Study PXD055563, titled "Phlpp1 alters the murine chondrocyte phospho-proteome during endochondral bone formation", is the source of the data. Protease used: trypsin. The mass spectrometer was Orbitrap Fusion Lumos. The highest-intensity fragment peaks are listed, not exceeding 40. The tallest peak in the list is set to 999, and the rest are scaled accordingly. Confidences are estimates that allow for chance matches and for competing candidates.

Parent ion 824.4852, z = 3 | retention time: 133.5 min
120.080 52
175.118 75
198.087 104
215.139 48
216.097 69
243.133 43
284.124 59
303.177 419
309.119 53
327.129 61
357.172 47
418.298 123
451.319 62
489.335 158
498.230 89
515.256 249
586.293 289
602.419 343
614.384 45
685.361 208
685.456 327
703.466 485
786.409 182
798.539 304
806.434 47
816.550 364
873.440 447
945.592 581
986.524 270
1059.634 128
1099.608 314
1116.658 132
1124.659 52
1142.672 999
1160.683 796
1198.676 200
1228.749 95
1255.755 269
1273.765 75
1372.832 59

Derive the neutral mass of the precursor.
The neutral mass is 2470.434 Da, from (m/z − 1.00728) × 3.

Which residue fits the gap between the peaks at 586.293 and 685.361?
The observed gap, 99.068, agrees with the residue mass of valine (V), 99.068.

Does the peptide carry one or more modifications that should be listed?
Yes, it carries a TMTpro tag on the N-terminus.

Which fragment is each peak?
175.118 y1 | 303.177 y3 | 515.256 y5 | 586.293 y6 | 685.361 y7 | 786.409 y8 | 873.440 y9 | 986.524 y10 | 1099.608 y11 | 1198.676 y12 | 418.298 b1 | 489.335 b2 | 602.419 b3 | 703.466 b4 | 816.550 b5 | 945.592 b6 | 1059.634 b7 | 1160.683 b8 | 1273.765 b9 | 1372.832 b10 | 498.230 y5-NH3 | 685.456 b4-H2O | 798.539 b5-H2O | 1142.672 b8-H2O | 1255.755 b9-H2O | 198.087 int NT-H2O | 215.139 int IT | 216.097 int NT | 243.133 int LE | 284.124 int APD

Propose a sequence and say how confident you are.
[+304.2071]-IAITLENTLVILSTVAPDAGR
Certainty: near certain

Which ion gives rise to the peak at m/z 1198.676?
m/z 1198.676: y12, the last 12 residues (VILSTVAPDAGR), charge 1+.